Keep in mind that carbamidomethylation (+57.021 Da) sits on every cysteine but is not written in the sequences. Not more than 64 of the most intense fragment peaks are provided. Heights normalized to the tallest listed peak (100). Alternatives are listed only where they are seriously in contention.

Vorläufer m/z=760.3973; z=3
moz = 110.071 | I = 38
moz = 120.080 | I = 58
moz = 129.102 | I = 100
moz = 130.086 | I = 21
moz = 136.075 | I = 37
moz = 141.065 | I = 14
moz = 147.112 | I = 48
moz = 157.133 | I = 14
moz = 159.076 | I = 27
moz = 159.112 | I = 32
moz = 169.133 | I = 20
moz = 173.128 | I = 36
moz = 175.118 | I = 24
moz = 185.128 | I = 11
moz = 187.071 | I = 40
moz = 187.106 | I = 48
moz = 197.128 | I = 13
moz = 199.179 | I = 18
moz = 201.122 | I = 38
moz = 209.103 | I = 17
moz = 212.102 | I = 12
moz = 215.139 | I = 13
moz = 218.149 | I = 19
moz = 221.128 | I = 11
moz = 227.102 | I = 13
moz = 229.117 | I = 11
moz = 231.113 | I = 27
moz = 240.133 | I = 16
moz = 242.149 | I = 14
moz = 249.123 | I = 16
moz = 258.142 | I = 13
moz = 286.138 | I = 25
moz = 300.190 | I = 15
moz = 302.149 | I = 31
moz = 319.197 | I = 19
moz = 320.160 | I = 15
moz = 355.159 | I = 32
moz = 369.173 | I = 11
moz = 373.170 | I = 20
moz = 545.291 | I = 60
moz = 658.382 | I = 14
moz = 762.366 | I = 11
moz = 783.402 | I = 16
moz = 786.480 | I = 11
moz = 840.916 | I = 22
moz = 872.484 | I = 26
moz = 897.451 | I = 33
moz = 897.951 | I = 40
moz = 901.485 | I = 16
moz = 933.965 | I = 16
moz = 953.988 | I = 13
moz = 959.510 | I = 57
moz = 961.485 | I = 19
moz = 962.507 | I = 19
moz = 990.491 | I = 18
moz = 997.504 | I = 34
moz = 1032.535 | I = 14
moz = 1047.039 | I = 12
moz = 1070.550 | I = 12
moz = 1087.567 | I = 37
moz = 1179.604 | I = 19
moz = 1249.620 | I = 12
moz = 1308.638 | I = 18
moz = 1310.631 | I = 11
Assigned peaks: 175.12 [y1 +R], 933.97 [y16^2], 990.49 [y17^2 +I], 1047.04 [y18^2 +I], 187.11 [b2 +SV], 300.19 [b3 +I], 1087.57 [y19-H2O^2], 159.11 [a2], 110.07 [imm(H)]
Candidate peptides:
1) SVIIDDKLGLNDHLEEELAR | low
Observed mass: 2278.170 Da

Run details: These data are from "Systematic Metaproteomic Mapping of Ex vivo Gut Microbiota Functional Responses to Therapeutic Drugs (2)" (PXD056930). The study tests how 312 therapeutic compounds affect the metaproteomes of six ex vivo cultured human gut microbiota, looking at functional redundancy and antimicrobial resistance proteins. This deposit holds two label-free runs from the drug-screen plates. Sample conditions: organism: human gut metagenome; material: feces (ex vivo cultured gut microbiota). Proteolysis: trypsin. Instrument used: Orbitrap Exploris 480. Fragmentation used: HCD.